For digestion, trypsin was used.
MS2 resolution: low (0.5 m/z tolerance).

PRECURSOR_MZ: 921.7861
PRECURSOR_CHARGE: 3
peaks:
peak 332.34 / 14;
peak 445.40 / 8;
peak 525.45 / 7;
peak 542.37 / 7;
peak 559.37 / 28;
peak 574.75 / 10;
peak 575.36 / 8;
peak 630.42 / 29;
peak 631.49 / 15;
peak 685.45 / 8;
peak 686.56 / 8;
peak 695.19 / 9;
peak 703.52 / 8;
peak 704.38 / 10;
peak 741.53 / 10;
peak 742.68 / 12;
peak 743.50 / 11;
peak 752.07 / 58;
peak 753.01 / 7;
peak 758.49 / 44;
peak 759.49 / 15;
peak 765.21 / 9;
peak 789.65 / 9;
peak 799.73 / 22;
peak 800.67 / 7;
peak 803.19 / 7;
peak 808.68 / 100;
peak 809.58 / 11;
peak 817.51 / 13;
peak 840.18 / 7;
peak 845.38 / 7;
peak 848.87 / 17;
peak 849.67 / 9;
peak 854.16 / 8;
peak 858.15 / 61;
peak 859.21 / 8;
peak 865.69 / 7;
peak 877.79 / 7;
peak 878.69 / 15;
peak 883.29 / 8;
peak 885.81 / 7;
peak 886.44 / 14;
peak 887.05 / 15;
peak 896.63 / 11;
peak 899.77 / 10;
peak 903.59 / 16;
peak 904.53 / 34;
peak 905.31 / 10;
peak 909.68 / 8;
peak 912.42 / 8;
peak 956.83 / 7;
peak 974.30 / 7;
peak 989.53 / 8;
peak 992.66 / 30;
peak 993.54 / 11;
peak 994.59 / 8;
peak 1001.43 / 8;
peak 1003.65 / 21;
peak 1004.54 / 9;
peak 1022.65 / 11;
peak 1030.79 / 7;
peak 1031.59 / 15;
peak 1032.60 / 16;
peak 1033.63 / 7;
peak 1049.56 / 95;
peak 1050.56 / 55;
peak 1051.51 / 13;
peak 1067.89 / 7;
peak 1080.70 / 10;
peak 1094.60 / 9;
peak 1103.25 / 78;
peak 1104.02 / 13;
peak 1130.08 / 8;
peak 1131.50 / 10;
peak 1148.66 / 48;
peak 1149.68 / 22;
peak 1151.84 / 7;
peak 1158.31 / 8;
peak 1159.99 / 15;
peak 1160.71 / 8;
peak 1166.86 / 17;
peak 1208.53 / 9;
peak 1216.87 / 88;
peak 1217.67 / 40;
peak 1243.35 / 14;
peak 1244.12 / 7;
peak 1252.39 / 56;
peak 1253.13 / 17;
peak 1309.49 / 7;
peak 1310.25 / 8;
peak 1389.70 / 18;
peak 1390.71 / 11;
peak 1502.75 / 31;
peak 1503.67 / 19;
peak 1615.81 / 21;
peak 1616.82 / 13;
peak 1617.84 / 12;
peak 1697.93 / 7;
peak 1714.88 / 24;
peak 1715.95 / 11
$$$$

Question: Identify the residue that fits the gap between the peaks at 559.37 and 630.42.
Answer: Between the peaks lies a gap of 71.05, matching alanine (A), for which the residue mass is 71.04.

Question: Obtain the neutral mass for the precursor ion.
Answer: It comes to 2762.336 Da, via (m/z − 1.00728) × 3.

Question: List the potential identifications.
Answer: SVSSAGDVNGDGLDDLIVGAYQANLANK 99%

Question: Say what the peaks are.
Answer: 332.34 y3 +ANK, 445.40 y4 +L, 559.37 y5 +N, 630.42 y6 +A, 758.49 y7 +Q, 992.66 y9 +AY, 1049.56 y10 +G, 525.45 y10++, 1148.66 y11 +V, 803.19 y15++, 974.30 y19++, 1080.70 y21++ +VN, 1166.86 y23++ +GD, 703.52 b8, 817.51 b9 +N, 989.53 b11 +GD, 1389.70 b15, 1502.75 b16 +L, 752.07 b16++, 1615.81 b17 +I, 808.68 b17++, 1714.88 b18 +V, 858.15 b18++, 886.44 b19++ +G, 1003.65 b21++ +AY, 1103.25 b23++ +QA, 1159.99 b24++ +N, 1216.87 b25++ +L, 1252.39 b26++ +A, 542.37 y5-NH3, 903.59 y8-H2O, 904.53 y8-NH3, 1032.60 y10-NH3, 685.45 b8-H2O, 1697.93 b18-NH3, 1243.35 b26-H2O++, 631.49 y6 isotope, 759.49 y7 isotope, 993.54 y9 isotope, 1033.63 y10-NH3 isotope, 1050.56 y10 isotope, 1149.68 y11 isotope, 1390.71 b15 isotope, 1503.67 b16 isotope, 1616.82 b17 isotope, 1715.95 b18 isotope

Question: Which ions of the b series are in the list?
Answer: b8, b9, b11, b15, b16, b17, b18, b19, b21, b23, b24, b25 and b26.

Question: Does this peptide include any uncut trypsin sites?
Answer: Missed sites: 0.